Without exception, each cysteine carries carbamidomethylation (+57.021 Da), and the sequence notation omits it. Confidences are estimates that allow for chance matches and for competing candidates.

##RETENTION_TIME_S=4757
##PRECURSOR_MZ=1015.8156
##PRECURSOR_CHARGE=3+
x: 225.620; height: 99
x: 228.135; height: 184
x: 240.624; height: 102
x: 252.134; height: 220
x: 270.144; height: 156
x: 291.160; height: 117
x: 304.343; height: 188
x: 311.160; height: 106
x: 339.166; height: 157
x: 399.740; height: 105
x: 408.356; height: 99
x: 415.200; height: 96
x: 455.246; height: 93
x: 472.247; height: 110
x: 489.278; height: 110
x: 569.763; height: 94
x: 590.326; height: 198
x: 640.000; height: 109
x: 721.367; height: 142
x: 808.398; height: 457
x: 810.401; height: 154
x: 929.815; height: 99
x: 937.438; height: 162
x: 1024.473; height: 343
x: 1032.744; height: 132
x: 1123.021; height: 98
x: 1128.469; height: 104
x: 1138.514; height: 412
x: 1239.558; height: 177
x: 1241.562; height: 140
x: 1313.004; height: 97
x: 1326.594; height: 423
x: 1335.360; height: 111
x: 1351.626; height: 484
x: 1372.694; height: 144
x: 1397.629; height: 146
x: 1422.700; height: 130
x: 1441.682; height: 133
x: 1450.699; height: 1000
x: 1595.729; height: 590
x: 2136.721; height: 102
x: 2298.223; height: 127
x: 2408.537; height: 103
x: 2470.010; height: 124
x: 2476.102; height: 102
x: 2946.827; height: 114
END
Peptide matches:
  LDLWNLNHDTEVPTASTNSESMTSLNR, probability 0.90
Modifications: none | Mass error: +3.4 ppm | Share of listed intensity explained: 65% | Bond coverage: 12 of 26 | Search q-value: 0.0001 | Observed mass: 3044.425 Da | Order not shown by the fragments: L1-E11, P13-T14, S24-R27
Fragment matches: {"internal NL": 228.135, "internal PTA-18": 252.134, "internal PTA": 270.144, "internal DLW": 415.200, "y4-17": 472.247, "y4": 489.278, "y10^2+": 569.763, "y5": 590.326, "y6": 721.367, "y7": 808.398, "y8": 937.438, "y9": 1024.473, "y10": 1138.514, "y11": 1239.558, "y12": 1326.594, "b11": 1351.626, "y13": 1397.629, "a12": 1422.700, "b12": 1450.699, "y15": 1595.729}

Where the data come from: The protease here was trypsin. The experiment used Q Exactive as its mass spectrometer.